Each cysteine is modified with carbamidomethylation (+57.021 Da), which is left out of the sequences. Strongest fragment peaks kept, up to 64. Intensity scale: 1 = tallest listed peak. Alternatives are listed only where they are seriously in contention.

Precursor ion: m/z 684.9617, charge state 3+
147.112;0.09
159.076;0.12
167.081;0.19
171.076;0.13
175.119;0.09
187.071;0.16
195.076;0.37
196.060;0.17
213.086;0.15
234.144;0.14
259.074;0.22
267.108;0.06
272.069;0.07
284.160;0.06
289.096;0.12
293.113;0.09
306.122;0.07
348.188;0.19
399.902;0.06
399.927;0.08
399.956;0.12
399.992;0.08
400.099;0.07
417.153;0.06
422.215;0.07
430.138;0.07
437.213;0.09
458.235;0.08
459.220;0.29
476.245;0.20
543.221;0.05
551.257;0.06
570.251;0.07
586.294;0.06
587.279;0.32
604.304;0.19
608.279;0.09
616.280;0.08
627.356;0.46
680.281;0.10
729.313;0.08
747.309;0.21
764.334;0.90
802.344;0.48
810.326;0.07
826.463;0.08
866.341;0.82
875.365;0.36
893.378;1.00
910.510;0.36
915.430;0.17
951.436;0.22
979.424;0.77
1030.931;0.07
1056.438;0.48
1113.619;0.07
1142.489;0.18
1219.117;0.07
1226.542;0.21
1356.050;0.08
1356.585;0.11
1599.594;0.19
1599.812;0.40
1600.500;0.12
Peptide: EM[+15.9949]GNIHEGLYECQQNSK
Confidence: near certain
Formula: C83H129N25O32S2
Intensity explained: 62%
Backbone bonds with an ion: 9 of 16
Measured neutral mass: 2051.863 Da
Residues whose order the peaks leave open: E1-E7, G8-L9
Peak identities:
147.112;0.09 [y(1)]
159.076;0.12 [int(EG-CO)]
167.081;0.19 [?]
171.076;0.13 [?]
175.119;0.09 [?]
187.071;0.16 [int(EG)]
195.076;0.37 [?]
196.060;0.17 [?]
213.086;0.15 [b(2)-CH4SO]
234.144;0.14 [y(2)]
259.074;0.22 [b(2)-H2O]
267.108;0.06 [int(HE)]
272.069;0.07 [?]
284.160;0.06 [?]
289.096;0.12 [int(CQ)]
293.113;0.09 [int(YE)]
306.122;0.07 [?]
348.188;0.19 [y(3)]
399.902;0.06 [?]
399.927;0.08 [?]
399.956;0.12 [?]
399.992;0.08 [?]
400.099;0.07 [?]
417.153;0.06 [int(CQQ)]
422.215;0.07 [int(GNIH)]
430.138;0.07 [b(4)-H2O]
437.213;0.09 [int(IHEG)]
458.235;0.08 [y(4)-H2O]
459.220;0.29 [y(4)-NH3]
476.245;0.20 [y(4)]
543.221;0.05 [b(5)-H2O]
551.257;0.06 [?]
570.251;0.07 [?]
586.294;0.06 [y(5)-H2O]
587.279;0.32 [y(5)-NH3]
604.304;0.19 [y(5)]
608.279;0.09 [?]
616.280;0.08 [?]
627.356;0.46 [?]
680.281;0.10 [b(6)-H2O]
729.313;0.08 [?]
747.309;0.21 [y(6)-NH3]
764.334;0.90 [y(6)]
802.344;0.48 [?]
810.326;0.07 [?]
826.463;0.08 [?]
866.341;0.82 [b(8)-H2O]
875.365;0.36 [y(7)-H2O]
893.378;1.00 [y(7)]
910.510;0.36 [?]
915.430;0.17 [?]
951.436;0.22 [?]
979.424;0.77 [b(9)-H2O]
1030.931;0.07 [?]
1056.438;0.48 [y(8)]
1113.619;0.07 [?]
1142.489;0.18 [b(10)-H2O]
1219.117;0.07 [?]
1226.542;0.21 [y(10)]
1356.050;0.08 [?]
1356.585;0.11 [?]
1599.594;0.19 [?]
1599.812;0.40 [?]
1600.500;0.12 [?]

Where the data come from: Source species: Schistosoma mansoni. Protease: trypsin. The data come from Q Exactive HF.